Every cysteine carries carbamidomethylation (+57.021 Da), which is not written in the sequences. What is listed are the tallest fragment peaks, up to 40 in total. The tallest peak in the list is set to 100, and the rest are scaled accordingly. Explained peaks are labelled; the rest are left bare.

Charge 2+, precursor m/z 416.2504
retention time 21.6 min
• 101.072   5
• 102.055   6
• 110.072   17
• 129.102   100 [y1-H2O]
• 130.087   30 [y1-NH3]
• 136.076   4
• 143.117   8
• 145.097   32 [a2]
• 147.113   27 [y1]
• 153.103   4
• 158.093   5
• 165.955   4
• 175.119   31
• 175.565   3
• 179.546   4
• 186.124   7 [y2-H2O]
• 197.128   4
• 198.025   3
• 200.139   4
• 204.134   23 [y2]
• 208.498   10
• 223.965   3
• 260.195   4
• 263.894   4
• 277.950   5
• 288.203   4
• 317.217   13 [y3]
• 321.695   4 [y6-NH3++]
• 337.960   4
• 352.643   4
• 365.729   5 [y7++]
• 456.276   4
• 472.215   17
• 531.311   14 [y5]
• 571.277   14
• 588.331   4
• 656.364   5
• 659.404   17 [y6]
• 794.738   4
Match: TAKDVIGK [99%]
PTMs: none
Precursor error: +0.1 ppm
Matched intensity: 59%
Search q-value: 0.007
From protein: DnaJ homolog subfamily C member 2 (DNAJC2, Q99543)
Location: 495-502

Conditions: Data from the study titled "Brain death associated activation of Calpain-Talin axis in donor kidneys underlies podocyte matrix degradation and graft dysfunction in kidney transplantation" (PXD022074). The material is from Homo sapiens. Sample details: run type: fraction series; material: kidney cortex biopsy, pooled; fraction: gel slice 09. Peptides were produced with trypsin as the protease. These spectra were measured on Q Exactive HF.